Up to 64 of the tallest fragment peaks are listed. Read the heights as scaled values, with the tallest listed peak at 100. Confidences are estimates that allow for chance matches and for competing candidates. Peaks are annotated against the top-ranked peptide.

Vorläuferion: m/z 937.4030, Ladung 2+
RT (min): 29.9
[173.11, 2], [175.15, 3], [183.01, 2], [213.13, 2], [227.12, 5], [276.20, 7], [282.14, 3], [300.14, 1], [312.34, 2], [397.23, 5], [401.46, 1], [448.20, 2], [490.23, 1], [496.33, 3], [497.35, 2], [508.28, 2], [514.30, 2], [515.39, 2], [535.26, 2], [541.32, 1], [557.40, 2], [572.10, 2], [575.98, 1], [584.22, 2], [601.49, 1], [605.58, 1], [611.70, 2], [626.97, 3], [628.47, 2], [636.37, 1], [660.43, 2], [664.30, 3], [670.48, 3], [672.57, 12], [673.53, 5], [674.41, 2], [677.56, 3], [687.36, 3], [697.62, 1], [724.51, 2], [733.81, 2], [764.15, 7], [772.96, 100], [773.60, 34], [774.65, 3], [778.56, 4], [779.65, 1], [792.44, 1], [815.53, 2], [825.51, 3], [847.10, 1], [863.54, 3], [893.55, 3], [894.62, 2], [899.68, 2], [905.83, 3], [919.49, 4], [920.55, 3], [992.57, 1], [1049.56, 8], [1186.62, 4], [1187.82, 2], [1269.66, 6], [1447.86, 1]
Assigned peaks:
175.15: y1+ +R
276.20: y2+ +T
535.26: y5+ +SGD
664.30: y6+ +E
863.54: y8+ +AQ
1049.56: y10+ +GE
772.96: y15++
825.51: b8+
183.01: b2-H2O+
496.33: a5+
Hits:
1) EAEPPSDVGEAQESGDTR: confident
Precursor error: -3.1 ppm
Intensity explained: 45%
Bond coverage: 7 of 17
Neutral mass: 1872.791 Da
Stretches of unproven order: E1-E3, P4-V8, G9-E10, A11-Q12, S14-D16

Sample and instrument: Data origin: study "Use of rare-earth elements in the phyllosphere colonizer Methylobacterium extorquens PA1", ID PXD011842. The specimen is from Methylorubrum extorquens PA1. Recorded for this sample: strain: PA1; material: bacterial cells. Digestion enzyme: trypsin. Which instrument and fragmentation? Orbitrap Fusion and HCD. Fragment masses are of low resolution, good to about 0.5 m/z.